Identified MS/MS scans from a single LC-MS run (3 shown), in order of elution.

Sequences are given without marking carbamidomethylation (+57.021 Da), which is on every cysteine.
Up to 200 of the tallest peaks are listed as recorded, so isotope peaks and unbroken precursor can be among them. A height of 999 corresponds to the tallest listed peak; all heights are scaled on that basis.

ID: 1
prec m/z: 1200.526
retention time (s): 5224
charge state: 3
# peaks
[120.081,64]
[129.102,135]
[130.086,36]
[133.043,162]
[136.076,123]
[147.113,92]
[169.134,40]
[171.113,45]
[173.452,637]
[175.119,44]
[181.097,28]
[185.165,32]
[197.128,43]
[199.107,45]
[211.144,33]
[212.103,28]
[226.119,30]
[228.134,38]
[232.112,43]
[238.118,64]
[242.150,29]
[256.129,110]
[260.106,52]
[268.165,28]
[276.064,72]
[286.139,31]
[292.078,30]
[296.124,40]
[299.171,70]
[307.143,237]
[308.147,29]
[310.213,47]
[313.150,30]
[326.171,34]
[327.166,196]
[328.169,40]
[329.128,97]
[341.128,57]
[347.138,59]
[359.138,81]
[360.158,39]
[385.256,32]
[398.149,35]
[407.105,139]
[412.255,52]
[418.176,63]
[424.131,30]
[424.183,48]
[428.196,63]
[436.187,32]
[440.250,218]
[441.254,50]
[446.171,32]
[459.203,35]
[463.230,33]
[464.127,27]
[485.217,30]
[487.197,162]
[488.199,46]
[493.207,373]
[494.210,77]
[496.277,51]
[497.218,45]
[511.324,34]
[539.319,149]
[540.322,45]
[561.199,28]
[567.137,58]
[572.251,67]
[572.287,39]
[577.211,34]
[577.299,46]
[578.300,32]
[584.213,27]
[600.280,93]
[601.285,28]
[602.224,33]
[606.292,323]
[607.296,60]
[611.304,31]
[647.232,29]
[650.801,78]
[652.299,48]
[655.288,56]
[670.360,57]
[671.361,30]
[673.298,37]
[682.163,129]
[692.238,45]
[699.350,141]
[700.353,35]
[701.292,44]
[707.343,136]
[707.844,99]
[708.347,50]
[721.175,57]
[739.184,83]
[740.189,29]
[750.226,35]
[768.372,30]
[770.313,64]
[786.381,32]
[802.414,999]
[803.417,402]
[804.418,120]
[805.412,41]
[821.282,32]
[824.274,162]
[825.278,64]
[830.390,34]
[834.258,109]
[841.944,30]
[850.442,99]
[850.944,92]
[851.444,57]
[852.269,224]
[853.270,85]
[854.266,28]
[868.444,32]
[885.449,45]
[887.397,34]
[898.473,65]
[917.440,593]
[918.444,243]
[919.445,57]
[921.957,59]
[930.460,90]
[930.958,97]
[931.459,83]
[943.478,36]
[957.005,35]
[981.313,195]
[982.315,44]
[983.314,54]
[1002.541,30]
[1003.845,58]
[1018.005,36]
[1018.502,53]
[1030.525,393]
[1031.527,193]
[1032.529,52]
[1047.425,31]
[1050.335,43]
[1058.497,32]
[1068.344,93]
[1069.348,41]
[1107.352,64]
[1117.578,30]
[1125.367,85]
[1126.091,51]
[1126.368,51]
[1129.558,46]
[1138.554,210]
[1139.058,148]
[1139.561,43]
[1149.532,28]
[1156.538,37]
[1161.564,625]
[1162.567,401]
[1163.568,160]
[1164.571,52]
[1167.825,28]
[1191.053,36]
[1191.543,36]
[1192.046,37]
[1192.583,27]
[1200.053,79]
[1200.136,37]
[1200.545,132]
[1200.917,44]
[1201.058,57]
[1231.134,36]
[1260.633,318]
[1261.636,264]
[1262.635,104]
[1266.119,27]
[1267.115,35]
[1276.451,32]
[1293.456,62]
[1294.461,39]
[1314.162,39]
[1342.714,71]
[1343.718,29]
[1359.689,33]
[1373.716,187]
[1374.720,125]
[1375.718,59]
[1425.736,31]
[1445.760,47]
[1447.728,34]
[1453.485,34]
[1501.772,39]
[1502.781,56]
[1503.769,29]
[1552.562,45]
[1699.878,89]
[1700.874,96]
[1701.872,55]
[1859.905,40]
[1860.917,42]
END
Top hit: CDMCDGIESGPACVSVCPTGALVMIDPVLGECK at M+2 (very strong, 99%)
Calculated monoisotopic mass: 3596.5458 Da
What each peak is:
802.414  y7
1161.564  y10
917.440  y8
803.417  y7 M+1
1162.567  y10 M+1
1030.525  y9
493.207  y4
606.292  y5
1260.633  y11
1261.636  y11 M+1
918.444  y8 M+1
307.143  y2
852.269  b7
440.250  internal PTGAL
327.166  internal PTGA
981.313  b8
1031.527  y9 M+1
1373.716  y12
824.274  a7
133.043  a1
1163.568  y10 M+2
539.319  internal PTGALV
407.105  b3
129.102  y1-H2O
682.163  b5
1374.720  y12 M+1
804.418  y7 M+2
256.129  internal PTG
834.258  b7-H2O
1262.635  y11 M+2
850.442  y16++
329.128  internal PAC
930.958  y17++ M+1
1700.874  y16 M+1
1068.344  b9
850.944  y16++ M+1
147.113  y1
930.460  y17++
1699.878  y16
1125.367  b10
853.270  b7 M+1
739.184  b6
931.459  y17++ M+2
359.138  internal CPT
494.210  y4 M+1
276.064  b2
238.118  internal PTG-H2O
825.278  a7 M+1
1107.352  b10-H2O
428.196  internal PACV
418.176  y3-H2O
1293.456  b12
607.296  y5 M+1
1375.718  y12 M+2
347.138  internal CVS
567.137  b4
721.175  b6-H2O
919.445  y8 M+2
851.444  y16++ M+2
341.128  internal CPT-H2O
1502.781  y14 M+1
1701.872  y16 M+2
983.314  b8 M+2
260.106  internal CV
1032.529  y9 M+2
1164.571  y10 M+3
1126.368  b10 M+1
496.277  internal PVLGE
441.254  internal PTGAL M+1
310.213  internal PVL
199.107  internal PT
171.113  internal GI
540.322  internal PTGALV M+1
1552.562  b14
982.315  b8 M+1
197.128  internal PV
232.112  internal CV-CO
1050.335  b9-H2O
1860.917  y17 M+1
1069.348  b9 M+1
169.134  internal PV-CO
1859.905  y17
328.169  internal PTGA M+1
1294.461  b12 M+1
360.158  internal MID
1501.772  y14
130.086  y1-NH3
326.171  internal IDP
1453.485  b13
446.171  internal CDGI
436.187  y3
286.139  internal DGI
292.078  internal MC
226.119  internal GPA
313.150  internal SGPA
242.150  internal GAL
740.189  b6 M+1
308.147  y2 M+1
181.097  internal PT-H2O
464.127  internal MCDG

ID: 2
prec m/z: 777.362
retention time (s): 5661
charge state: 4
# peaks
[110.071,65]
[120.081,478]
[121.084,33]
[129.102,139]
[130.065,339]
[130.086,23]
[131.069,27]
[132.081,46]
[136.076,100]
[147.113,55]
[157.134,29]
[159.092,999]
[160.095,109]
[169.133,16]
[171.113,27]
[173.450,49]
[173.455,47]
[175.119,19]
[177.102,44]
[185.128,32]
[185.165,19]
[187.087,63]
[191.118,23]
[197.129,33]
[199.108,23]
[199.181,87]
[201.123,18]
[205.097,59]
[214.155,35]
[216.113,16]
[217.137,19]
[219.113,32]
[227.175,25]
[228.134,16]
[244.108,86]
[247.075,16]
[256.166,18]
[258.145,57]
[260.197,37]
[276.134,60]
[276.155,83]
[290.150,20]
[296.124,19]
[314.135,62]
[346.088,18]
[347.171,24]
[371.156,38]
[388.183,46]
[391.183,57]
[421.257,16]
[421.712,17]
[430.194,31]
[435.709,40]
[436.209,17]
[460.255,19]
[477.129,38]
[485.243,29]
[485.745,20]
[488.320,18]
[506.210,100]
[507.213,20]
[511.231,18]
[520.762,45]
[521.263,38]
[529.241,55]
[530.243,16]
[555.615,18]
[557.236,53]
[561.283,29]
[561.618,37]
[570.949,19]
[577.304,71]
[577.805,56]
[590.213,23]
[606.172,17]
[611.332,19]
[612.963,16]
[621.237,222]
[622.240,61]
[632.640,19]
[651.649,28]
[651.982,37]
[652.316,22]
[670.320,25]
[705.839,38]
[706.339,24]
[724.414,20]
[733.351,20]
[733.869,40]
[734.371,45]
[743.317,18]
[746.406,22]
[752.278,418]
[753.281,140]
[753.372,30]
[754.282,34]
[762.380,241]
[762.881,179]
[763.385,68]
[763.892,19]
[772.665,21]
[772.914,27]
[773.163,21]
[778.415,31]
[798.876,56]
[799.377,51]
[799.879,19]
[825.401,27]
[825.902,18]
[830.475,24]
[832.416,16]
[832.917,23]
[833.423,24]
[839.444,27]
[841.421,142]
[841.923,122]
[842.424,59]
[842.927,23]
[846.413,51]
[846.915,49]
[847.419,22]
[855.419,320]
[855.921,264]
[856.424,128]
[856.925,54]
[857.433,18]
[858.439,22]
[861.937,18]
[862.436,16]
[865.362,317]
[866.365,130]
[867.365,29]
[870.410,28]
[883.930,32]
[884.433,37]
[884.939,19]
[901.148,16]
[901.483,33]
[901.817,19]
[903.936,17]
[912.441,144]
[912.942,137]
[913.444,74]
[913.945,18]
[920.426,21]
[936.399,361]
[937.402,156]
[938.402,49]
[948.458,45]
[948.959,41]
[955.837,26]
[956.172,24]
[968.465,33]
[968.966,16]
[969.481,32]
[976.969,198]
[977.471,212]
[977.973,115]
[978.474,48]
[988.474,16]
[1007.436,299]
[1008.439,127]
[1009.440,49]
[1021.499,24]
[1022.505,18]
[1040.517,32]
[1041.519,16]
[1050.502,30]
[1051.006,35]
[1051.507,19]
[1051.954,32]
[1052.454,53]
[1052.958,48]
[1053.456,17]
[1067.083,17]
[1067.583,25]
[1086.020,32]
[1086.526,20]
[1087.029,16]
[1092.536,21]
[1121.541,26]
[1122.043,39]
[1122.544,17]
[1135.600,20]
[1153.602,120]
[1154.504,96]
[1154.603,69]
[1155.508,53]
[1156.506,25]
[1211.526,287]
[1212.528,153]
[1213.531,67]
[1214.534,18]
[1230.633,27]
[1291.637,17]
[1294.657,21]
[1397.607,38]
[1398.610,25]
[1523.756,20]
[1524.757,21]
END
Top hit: ADKN[+0.9840]GVFHVALPTDGWWGFAALMDDDEK (strong, 95%)
Calculated monoisotopic mass: 3105.4178 Da
What each peak is:
159.092  Imm-W
120.081  Imm-F
752.278  y6
936.399  y8
855.419  b16++
865.362  y7
1007.436  y9
1211.526  y11
855.921  b16++ M+1
762.380  b15++
621.237  y5
977.471  b18++ M+1
976.969  b18++
762.881  b15++ M+1
937.402  y8 M+1
1212.528  y11 M+1
753.281  y6 M+1
129.102  y1-H2O
866.365  y7 M+1
856.424  b16++ M+2
1008.439  y9 M+1
1153.602  b11
977.973  b18++ M+2
160.095  Imm-W M+1
506.210  y4
1154.504  y10
244.108  b5++
276.155  y2
577.304  b11++
1154.603  b11 M+1
763.385  b15++ M+2
1213.531  y11 M+2
110.071  Imm-H
314.135  internal PTD
622.240  y5 M+1
276.134  internal GFA
205.097  internal GF
258.145  y2-H2O
391.183  y3
577.805  b11++ M+1
147.113  y1
856.925  b16++ M+3
1155.508  y10 M+1
557.236  internal PTDGW
846.413  b16-H2O++
846.915  b16-H2O++ M+1
938.402  y8 M+2
1009.440  y9 M+2
978.474  b18++ M+3
520.762  b10++
734.371  b14++ M+1
948.458  b17++
177.102  internal GF-CO
948.959  b17++ M+1
733.869  b14++
435.709  b8++
1122.043  b21++ M+1
1397.607  y12
521.263  b10++ M+1
477.129  internal MDDD
371.156  internal PTDG
651.982  b18+++ M+1
1051.006  b19++ M+1
754.282  y6 M+2
121.084  Imm-F M+1
968.465  b18-NH3++
1086.020  b20++
1040.517  b10
185.128  internal AL
219.113  internal FA
969.481  b9
430.194  b4
1050.502  b19++
753.372  b15-H2O++
867.365  y7 M+2
485.243  b9++
157.134  internal AL-CO
651.649  b18+++
870.410  b8
171.113  internal VA
1121.541  b21++
1156.506  y10 M+2
1398.610  y12 M+1
347.171  internal GFAA
191.118  internal FA-CO
130.086  y1-NH3
199.108  internal PT
652.316  b18+++ M+2
847.419  b16-H2O++ M+2
1524.757  b15 M+1
733.351  b7
1523.756  b15
290.150  internal FAA
485.745  b9++ M+1
507.213  y4 M+1
1135.600  b11-H2O
1086.526  b20++ M+1
296.124  internal PTD-H2O
763.892  b15++ M+3
632.640  b17+++
1051.507  b19++ M+2
256.166  internal AAL
743.317  internal PTDGWW
346.088  internal DDD
1214.534  y11 M+3
1122.544  b21++ M+2
436.209  b8++ M+1
1041.519  b10 M+1
1087.029  b20++ M+2
421.257  internal HVAL
968.966  b18-NH3++ M+1
247.075  internal MD

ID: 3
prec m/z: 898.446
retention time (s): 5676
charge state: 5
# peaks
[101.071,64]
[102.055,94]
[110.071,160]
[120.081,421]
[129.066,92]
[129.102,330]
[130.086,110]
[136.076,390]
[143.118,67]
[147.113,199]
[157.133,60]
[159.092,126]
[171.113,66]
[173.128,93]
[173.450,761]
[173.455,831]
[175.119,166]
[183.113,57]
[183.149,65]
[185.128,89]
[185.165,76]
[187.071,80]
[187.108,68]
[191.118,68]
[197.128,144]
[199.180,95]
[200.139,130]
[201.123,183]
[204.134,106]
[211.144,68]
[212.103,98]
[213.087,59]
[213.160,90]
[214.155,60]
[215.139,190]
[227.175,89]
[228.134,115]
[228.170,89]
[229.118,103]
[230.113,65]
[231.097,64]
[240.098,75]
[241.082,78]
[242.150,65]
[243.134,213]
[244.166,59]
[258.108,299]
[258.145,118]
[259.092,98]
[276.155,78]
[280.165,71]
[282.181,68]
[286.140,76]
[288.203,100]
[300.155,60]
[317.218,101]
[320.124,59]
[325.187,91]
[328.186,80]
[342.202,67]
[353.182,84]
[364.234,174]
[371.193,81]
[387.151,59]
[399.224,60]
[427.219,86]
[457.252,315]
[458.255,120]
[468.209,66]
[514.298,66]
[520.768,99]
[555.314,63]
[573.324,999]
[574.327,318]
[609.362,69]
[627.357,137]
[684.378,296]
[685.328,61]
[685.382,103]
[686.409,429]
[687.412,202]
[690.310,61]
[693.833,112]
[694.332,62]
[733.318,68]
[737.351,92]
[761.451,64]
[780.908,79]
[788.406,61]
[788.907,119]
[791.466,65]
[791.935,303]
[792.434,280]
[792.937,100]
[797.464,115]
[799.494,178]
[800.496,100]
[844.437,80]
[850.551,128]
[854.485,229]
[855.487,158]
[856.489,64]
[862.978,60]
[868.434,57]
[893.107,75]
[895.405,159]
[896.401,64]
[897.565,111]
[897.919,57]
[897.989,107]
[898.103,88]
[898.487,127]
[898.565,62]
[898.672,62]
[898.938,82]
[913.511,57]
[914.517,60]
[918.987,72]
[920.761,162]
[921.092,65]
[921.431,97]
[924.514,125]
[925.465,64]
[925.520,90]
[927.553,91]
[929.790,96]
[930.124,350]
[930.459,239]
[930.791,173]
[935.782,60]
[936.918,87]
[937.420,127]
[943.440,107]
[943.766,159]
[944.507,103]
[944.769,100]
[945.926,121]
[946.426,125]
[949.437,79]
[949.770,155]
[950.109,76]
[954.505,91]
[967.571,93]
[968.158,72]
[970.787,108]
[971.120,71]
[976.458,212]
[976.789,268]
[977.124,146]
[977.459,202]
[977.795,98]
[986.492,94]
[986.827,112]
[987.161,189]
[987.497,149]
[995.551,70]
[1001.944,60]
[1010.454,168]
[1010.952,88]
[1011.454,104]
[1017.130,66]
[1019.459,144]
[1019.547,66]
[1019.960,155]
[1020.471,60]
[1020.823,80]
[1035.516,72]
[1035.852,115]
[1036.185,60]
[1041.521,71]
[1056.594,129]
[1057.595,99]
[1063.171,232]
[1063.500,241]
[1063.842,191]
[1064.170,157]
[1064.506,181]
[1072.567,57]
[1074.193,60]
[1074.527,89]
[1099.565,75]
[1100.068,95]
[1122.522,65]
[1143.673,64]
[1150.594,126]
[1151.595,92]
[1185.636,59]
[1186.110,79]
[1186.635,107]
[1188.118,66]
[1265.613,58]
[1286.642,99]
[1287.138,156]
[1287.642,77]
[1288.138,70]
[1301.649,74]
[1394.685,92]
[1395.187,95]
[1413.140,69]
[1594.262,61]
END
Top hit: LIHPNDHVNMSQSSNDTFPTAMHIASVIEIEEQLLPSLEK at M+3 (strong, 90%)
Calculated monoisotopic mass: 4484.1992 Da
What each peak is:
573.324  y5
686.409  y6
120.081  Imm-F
129.102  y1-H2O
574.327  y5 M+1
1063.500  b29+++ M+1
1063.171  b29+++
687.412  y6 M+1
147.113  y1
1063.842  b29+++ M+2
799.494  y7
364.234  b3
1010.454  b18-H2O++
110.071  Imm-H
895.405  b16++
1064.170  b29+++ M+3
949.770  b26+++ M+1
1019.960  b18++ M+1
1019.459  b18++
1056.594  y9
937.420  b17-NH3++
946.426  b17++ M+1
945.926  b17++
258.145  y2-H2O
693.833  b12++
130.086  y1-NH3
1186.635  y10 M+1
1011.454  b18-H2O++ M+2
800.496  y7 M+1
1057.595  y9 M+1
520.768  b9++
199.180  a2
102.055  Imm-E
737.351  b13++
927.553  y8
227.175  b2
1010.952  b18-H2O++ M+1
936.918  b17-H2O++
427.219  internal PSLE
353.182  internal EQL-H2O
371.193  internal EQL
949.437  b26+++
276.155  y2
950.109  b26+++ M+2
342.202  internal VIE
101.071  Imm-Q
555.314  y5-H2O
694.332  b12++ M+1
1594.262  b29++
1020.471  b18++ M+2
387.151  internal EEQ
1185.636  y10

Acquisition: Organisms in this study: Sulfurospirillum multivorans and Sulfurospirillum cavolei NBRC 109482. Sample details: material: cells; extract: crude extract, short SDS gel cleanup. Enzymatic digestion was performed using trypsin. The spectra come from Orbitrap Fusion, and fragmentation was by HCD.